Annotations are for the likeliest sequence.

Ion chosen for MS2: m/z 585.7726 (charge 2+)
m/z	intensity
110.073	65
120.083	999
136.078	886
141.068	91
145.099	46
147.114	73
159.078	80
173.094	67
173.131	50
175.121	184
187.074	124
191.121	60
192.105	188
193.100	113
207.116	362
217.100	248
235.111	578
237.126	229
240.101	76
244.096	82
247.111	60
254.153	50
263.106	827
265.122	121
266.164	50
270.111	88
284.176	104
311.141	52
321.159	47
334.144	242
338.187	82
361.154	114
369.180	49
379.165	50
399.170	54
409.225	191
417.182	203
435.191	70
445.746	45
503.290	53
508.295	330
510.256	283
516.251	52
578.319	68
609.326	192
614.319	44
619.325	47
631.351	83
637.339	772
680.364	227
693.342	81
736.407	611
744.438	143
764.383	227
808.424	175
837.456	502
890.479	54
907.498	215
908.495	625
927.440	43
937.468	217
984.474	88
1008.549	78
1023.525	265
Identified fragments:
147.114 y1
284.176 y2
578.319 y4
693.342 y5
764.383 y6
927.440 y7
984.474 y8
187.074 b2
244.096 b3
266.164 y2-18
159.078 a2
110.073 Imm-H
120.083 Imm-F
136.078 Imm-Y
Call: ADGYADFFHK
Conf.: 99%
Chemical formula: C55H71N13O16; Theoretical neutral mass: 1169.5142 Da; Bonds covered: 7 of 9; Neutral mass: 1169.531 Da; Residues the ladder does not order: A1-D2
Probably mixed in: FDATVEVAYR [z=2] - y1 175.121, b2 263.106, b3 334.144, y2 338.187, y3 409.225, b4 435.191, y4 508.295, y5 637.339, y6 736.407, y7 837.456, y8 908.495, y9 1023.525

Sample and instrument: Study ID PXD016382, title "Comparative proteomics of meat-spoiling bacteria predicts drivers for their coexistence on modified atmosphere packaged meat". Experimental condition: material: bacterial cells; medium: meat simulation medium; time: exponential growth phase. The protein sample was treated with trypsin for digestion. The peptide ions were fragmented by HCD; the mass spectrometer was Q Exactive HF-X.